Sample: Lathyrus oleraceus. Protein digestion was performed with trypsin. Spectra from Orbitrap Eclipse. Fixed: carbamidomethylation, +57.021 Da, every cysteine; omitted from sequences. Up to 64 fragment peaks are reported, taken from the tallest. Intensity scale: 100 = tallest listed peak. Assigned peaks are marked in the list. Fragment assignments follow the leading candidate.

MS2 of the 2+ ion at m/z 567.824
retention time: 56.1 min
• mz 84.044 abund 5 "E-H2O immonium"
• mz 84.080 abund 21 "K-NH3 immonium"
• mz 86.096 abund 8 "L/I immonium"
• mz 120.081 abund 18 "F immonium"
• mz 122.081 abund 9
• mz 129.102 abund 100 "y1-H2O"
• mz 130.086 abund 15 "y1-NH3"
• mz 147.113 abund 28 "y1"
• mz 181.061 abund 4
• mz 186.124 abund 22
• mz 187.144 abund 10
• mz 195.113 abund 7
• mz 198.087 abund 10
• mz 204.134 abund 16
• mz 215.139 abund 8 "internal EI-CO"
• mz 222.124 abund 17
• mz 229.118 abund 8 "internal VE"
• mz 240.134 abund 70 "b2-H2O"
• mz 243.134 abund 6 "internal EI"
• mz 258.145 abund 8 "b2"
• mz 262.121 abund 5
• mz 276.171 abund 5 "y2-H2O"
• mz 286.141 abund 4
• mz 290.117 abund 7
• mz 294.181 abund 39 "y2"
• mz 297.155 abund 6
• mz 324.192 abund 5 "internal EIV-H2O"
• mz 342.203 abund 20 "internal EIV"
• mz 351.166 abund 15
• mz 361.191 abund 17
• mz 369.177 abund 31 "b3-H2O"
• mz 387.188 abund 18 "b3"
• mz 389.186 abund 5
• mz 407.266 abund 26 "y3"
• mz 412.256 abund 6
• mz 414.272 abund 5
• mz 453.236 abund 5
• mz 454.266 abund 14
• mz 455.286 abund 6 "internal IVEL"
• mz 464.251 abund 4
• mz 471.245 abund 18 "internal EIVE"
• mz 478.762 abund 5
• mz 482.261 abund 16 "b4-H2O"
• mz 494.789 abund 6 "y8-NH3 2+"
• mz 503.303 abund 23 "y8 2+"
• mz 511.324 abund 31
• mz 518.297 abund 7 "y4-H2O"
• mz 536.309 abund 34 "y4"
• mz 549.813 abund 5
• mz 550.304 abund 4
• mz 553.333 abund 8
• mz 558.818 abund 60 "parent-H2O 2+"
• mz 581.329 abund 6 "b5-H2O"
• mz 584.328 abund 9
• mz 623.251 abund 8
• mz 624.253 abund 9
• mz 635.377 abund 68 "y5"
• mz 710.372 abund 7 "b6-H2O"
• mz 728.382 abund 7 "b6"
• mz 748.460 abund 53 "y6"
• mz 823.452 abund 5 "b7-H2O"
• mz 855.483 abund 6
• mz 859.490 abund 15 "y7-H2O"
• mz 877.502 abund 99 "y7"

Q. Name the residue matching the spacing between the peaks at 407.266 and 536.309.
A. They sit 129.043 apart, and that matches glutamate (E) (residue mass 129.043).

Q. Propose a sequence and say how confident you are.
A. EKEIVELFK
Chance of being right: 99%

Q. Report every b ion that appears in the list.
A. b2, b3 and b6.